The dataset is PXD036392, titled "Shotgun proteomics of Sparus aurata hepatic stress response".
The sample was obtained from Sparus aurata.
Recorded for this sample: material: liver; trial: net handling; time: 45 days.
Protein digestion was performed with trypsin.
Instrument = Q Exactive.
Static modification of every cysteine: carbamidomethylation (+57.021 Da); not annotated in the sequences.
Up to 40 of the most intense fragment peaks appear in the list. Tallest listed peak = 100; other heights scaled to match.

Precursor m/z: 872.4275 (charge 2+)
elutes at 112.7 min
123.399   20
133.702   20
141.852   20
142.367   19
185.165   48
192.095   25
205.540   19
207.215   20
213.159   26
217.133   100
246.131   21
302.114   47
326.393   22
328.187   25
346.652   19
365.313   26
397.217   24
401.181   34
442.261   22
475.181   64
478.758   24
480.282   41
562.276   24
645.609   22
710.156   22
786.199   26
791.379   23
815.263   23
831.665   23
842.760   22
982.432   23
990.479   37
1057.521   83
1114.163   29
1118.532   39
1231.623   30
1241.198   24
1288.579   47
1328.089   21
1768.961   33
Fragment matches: 480.282 y4; 1057.521 y9; 213.159 b2 +LV; 185.165 a2
Peptide matches:
* LVPFDDPESTYGLYK, 60%